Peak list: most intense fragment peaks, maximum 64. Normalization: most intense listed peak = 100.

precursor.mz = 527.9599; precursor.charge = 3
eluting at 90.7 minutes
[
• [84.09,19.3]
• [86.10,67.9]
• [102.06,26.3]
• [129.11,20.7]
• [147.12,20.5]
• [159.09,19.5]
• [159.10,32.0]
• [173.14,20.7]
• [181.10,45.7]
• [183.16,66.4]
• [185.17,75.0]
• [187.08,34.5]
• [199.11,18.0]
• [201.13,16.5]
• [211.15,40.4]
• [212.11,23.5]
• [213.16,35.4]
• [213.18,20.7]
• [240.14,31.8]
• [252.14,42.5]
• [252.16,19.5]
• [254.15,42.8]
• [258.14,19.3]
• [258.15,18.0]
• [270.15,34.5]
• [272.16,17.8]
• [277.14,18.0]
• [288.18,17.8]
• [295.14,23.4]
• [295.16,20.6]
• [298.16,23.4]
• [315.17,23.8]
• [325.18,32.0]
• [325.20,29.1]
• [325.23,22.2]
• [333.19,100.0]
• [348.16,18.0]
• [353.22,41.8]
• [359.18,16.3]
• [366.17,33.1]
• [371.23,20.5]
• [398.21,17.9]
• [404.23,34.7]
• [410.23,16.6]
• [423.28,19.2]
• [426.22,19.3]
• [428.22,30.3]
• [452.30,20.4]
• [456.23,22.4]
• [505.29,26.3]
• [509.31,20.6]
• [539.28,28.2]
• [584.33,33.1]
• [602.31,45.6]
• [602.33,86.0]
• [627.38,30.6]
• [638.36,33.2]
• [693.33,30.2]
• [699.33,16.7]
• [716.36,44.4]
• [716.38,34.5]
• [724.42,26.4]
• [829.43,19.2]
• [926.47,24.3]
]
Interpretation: VLGTVGEPINPTAWK (99%)
Modifications: none
Molecular formula: C73H116N18O21
Calculated monoisotopic mass: 1580.8562 Da
Share of listed intensity explained: 44%
Species: Helicobacter pylori
Neutral mass: 1580.858 Da
Residues whose order the peaks leave open: V1-L2, G3-T4, V5-I9
Identified fragments: y1 = 147.12 | immonium W = 159.09 | a2 = 185.17 | b2 = 213.16 | internal PTA-H2O = 252.14 | internal LGT-H2O = 254.15 | internal GTV = 258.14 | internal PTA = 270.15 | internal LGT = 272.16 | internal GTVG = 315.17 | internal PIN = 325.18 | y2 = 333.19 | b4-H2O = 353.22 | internal TAW = 359.18 | b4 = 371.23 | y3 = 404.23 | b5-H2O = 452.30 | internal PTAW = 456.23 | y4 = 505.29 | b6-H2O = 509.31 | y5-H2O = 584.33 | y5 = 602.33 | b7-H2O = 638.36 | y6 = 716.38

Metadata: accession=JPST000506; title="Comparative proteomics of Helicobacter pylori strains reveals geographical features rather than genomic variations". Peptides were produced with trypsin as the protease.